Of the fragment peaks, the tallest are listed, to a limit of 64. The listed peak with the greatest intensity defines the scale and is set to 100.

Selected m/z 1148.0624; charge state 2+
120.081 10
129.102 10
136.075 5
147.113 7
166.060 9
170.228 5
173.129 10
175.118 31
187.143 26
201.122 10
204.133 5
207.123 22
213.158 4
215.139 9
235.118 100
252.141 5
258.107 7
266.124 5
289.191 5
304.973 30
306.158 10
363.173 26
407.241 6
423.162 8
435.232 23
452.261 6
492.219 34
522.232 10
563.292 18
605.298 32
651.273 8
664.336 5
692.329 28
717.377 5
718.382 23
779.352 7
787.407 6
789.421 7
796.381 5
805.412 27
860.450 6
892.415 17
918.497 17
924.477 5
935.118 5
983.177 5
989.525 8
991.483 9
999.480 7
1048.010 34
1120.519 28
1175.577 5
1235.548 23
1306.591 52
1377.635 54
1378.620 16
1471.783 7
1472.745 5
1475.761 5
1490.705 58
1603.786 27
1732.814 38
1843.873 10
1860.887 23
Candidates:
* SLPHQEILAADEVLQESEMR (confidence 99%)
Mods: none
Elemental formula: C97H159N27O35S
Precursor mass error: -4.8 ppm
Matched intensity: 79%
Bonds covered: 16 of 19
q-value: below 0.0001
Fragment assignments:
int PH 235.118
y13 1490.705
y12 1377.635
y11 1306.591
y15 1732.814
int PHQE 492.219
y18 2+ 1048.010
int PHQEI 605.298
y1 175.118
b6 692.329
y9 1120.519
b7 805.412
y14 1603.786
int PHQ 363.173
y16 1860.887
y10 1235.548
int PHQEIL 718.382
b4 435.232
int PH-CO 207.123
b5 563.292
b8 918.497
y7 892.415
y2 306.158
b17-NH3 1843.873
b2 201.122
y4 522.232
a2 173.129
y8 991.483
b9 989.525
y5 651.273
y17 2+ 999.480
int QE 258.107
a4 407.241
b7-H2O 787.407
a6 664.336
int HQ 266.124
int VL 213.158

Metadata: Species of origin: Mus musculus. Conditions of this sample: material: male germ cells; fraction: fraction 1. Cleavage enzyme: trypsin. The instrument was Q Exactive HF, and the fragmentation method was HCD.